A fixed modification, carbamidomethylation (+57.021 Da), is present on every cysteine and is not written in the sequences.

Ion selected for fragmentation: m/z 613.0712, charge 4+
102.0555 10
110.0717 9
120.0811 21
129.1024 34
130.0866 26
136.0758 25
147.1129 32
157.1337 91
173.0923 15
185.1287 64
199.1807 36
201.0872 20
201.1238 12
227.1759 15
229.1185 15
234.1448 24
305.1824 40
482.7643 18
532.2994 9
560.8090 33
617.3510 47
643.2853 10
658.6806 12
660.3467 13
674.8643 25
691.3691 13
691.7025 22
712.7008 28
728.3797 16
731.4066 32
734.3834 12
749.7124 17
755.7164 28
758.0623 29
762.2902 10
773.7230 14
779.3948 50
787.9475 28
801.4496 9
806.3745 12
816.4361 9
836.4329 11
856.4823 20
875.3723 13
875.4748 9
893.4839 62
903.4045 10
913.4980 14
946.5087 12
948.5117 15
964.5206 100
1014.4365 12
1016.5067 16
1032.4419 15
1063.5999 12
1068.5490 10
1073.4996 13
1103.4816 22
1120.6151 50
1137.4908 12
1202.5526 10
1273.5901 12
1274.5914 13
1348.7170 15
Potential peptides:
1. IAEYM[+15.9949]NHLIDIGVAGFRIDASK [about even]
2. IAEYM[+15.9949]NHLIDIGVAGFRLDASK [about even]
The sequence fits with Ile and with Leu.
Marked peaks for the leading candidate: 147.1129 y1, 234.1448 y2, 305.1824 y3, 893.4839 y8, 964.5206 y9, 482.7643 y9^2, 532.2994 y10^2, 1120.6151 y11, 560.8090 y11^2, 617.3510 y12^2, 1348.7170 y13, 674.8643 y13^2, 731.4066 y14^2, 787.9475 y15^2, 856.4823 y16^2, 913.4980 y17^2, 1068.5490 y19^2, 712.7008 y19^3, 755.7164 y20^3, 779.3948 y21^3, 185.1287 b2, 875.3723 b7, 129.1024 y1-H2O, 130.0866 y1-NH3, 875.4748 y8-H2O, 946.5087 y9-H2O, 157.1337 a2, 173.0923 internal-AE-CO, 199.1807 internal-LI-CO, 201.0872 internal-AE, 201.1238 internal-ID-CO, 227.1759 internal-LI, 229.1185 internal-ID, 102.0555 immonium E, 110.0717 immonium H, 120.0811 immonium F, 136.0758 immonium Y

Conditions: The origin of the sample is Homo sapiens. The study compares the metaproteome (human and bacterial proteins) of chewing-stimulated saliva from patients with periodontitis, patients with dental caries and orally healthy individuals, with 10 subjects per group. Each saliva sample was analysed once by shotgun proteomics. Sample conditions: material: stimulated saliva; extract: LysC and trypsin digest; method: nano-LC C18 reversed phase, Q Exactive HF, top12 DDA HCD. Enzyme: trypsin. Peptide fragmentation: HCD.